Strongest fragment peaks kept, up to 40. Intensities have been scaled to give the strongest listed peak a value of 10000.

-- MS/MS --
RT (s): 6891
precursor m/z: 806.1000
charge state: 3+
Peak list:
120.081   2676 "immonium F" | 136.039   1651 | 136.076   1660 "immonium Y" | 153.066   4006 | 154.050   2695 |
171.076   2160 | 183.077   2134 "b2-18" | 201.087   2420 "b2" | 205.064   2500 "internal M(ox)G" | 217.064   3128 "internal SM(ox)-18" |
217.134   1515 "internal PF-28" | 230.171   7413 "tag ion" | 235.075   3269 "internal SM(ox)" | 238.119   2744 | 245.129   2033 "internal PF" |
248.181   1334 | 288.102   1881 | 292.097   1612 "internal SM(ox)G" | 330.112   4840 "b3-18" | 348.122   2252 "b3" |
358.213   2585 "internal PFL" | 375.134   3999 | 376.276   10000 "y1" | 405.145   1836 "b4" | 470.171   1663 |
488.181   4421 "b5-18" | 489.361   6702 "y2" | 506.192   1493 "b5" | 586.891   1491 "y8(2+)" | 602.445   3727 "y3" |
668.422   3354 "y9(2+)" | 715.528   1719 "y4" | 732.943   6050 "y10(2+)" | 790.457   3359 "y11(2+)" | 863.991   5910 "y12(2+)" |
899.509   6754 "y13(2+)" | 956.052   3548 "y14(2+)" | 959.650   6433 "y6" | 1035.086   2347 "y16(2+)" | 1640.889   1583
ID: (ac)-ASM(ox)GTLAFDEYGRPFLIIK(tmt) (firm, 99%)
PTMs: acetylation on the N-terminus, oxidation on M3 and a TMT 6/10/11-plex tag on K19
Formula: C109[13C]4H175N24[15N]O31S
Species: Homo sapiens
Neutral mass: 2415.278 Da

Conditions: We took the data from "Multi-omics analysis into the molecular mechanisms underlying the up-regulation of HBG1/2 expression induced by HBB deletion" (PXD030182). Sample from Homo sapiens. Sample conditions: strain: HUDEP2; material: cells; mixed conditions: wild type and HBB knockout. The proteins were cleaved with trypsin. The instrument in this experiment was LTQ Orbitrap; ions were fragmented by HCD.